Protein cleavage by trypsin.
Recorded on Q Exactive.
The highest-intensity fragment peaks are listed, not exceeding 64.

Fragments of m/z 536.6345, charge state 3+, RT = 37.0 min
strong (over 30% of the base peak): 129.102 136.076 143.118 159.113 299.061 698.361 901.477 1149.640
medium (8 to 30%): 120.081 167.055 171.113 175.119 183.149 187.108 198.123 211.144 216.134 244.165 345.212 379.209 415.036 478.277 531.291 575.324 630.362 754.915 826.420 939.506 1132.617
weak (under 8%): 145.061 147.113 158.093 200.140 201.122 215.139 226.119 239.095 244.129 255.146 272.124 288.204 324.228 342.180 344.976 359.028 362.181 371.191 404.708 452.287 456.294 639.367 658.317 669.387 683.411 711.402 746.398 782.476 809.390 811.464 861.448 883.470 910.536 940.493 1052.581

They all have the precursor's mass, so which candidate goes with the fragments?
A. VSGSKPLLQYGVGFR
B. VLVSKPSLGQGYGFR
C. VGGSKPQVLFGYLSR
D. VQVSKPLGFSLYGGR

(A)
Matched b and y ions by option: 17 for A, 4 for B, 2 for C and 2 for D.

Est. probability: 99%
Peak labels: 175.12 (y1) | 379.21 (y3) | 478.28 (y4) | 698.36 (y6) | 826.42 (y7) | 939.51 (y8) | 1052.58 (y9) | 1149.64 (y10) | 575.32 (y10^2) | 639.37 (y11^2) | 711.40 (y13^2) | 754.92 (y14^2) | 187.11 (b2) | 244.13 (b3) | 669.39 (b7) | 782.48 (b8) | 910.54 (b9) | 158.09 (y1-17) | 362.18 (y3-17) | 809.39 (y7-17) | 1132.62 (y10-17) | 746.40 (y14-17^2) | 226.12 (b3-18) | 159.11 (a2) | 216.13 (a3) | 145.06 (internal SG) | 183.15 (internal PL-28) | 211.14 (internal PL) | 324.23 (internal PLL) | 452.29 (internal PLLQ) | 120.08 (immonium F) | 136.08 (immonium Y)